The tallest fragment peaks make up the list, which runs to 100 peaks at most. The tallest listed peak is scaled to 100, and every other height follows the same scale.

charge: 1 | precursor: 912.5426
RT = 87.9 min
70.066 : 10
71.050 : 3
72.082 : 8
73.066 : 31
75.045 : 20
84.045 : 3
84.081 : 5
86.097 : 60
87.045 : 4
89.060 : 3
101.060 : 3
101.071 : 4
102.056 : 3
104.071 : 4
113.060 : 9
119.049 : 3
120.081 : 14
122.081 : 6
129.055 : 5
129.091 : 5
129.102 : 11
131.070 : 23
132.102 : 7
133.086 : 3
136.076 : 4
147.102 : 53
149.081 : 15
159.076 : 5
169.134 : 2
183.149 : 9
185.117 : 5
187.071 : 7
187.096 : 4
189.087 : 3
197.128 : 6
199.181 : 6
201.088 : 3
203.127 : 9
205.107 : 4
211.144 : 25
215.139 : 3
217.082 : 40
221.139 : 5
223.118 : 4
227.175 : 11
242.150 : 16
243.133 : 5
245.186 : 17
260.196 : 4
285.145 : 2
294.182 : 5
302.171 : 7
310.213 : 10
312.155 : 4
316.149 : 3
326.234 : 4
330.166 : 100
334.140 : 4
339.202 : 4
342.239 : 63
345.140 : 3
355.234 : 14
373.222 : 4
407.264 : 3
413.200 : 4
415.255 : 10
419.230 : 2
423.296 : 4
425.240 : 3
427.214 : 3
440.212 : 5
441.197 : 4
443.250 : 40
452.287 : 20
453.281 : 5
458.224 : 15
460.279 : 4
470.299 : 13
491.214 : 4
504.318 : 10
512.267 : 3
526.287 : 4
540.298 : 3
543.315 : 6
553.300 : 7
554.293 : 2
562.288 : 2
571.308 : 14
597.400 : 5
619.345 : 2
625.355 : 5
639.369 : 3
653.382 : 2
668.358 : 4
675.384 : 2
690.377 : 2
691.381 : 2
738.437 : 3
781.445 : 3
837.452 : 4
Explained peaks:
132.102	y1+ +L
245.186	y2+ +L
342.239	y3+ +P
470.299	y4+ +Q
217.082	b2+ +SE
330.166	b3+ +I
443.250	b4+ +I
571.308	b5+ +Q
668.358	b6+ +P
781.445	b7+ +L
227.175	y2-H2O+
452.287	y4-H2O+
425.240	b4-H2O+
553.300	b5-H2O+
189.087	a2+
302.171	a3+
415.255	a4+
543.315	a5+
183.149	int PL-CO
211.144	int PL
215.139	int EI-CO
242.150	int IQ
243.133	int EI
339.202	int IQP
355.234	int IIQ
70.066	imm(P)
84.045	imm(E-H2O)
86.097	imm(L/I)
101.071	imm(Q)
102.056	imm(E)
Proposed sequence: SEIIQPLL (prob. 95%)
Molecular formula: C42H73N9O13 | Monoisotopic mass: 911.5328 Da | Explained intensity: 54% | Backbone bonds with an ion: 6 of 7 | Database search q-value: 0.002 | Protein: SR-related and CTD-associated factor 8 (SCAF8, Q9UPN6) | Protein's organism: Homo sapiens | Precursor neutral mass: 911.535 Da

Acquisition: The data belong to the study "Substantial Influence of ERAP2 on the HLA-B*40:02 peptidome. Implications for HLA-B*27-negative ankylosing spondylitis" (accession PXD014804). The sample is from Homo sapiens. The sample: strain: HMy2.C1R transfected with HLA-B*40:02; material: B lymphoblastoid cells; extract: HLA class I-bound peptides (W6/32 immunoaffinity, acid elution). Digestion: none; peptides measured without protease treatment. Instrument: Q Exactive; fragmentation: HCD.